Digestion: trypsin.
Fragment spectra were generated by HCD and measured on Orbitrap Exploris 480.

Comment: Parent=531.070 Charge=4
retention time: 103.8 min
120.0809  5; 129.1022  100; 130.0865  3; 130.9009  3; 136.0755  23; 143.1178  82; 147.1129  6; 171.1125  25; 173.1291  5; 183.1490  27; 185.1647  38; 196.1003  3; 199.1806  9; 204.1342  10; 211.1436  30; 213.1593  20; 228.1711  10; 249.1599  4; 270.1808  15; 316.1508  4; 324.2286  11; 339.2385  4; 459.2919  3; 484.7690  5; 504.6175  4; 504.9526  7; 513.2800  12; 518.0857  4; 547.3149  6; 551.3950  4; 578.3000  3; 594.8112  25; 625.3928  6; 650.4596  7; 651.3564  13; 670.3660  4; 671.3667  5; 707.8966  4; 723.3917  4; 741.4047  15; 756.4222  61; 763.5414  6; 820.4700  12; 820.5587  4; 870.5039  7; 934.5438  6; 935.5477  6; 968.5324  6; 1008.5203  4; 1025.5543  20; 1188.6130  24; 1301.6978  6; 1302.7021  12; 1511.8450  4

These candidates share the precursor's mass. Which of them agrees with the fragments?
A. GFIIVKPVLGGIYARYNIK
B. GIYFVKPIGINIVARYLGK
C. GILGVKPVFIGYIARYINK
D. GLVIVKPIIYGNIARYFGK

D; GLVIVKPIIYGNIARYFGK.

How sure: confident
Fragment ions:
129.1022,y1-18
143.1178,a2
756.4222,y13^2
185.1647,int LV-28
211.1436,int PI
183.1490,int PI-28
171.1125,b2
594.8112,y10^2
1188.6130,y10
136.0755,immonium Y
1025.5543,y9
213.1593,int LV
270.1808,b3
741.4047,y6
651.3564,y11^2
513.2800,y9^2
820.4700,y14^2
324.2286,int PII
228.1711,int VK
204.1342,y2
504.9526,y13^3 iso1
625.3928,b12-18^2
147.1129,y1
1301.6978,y11
547.3149,y14^3
968.5324,y8
484.7690,y8^2
120.0809,immonium F
707.8966,y12^2
1511.8450,y13
339.2385,int KPI
504.6175,y13^3
1008.5203,y9-17
670.3660,y5
820.5587,b8
130.0865,y1-17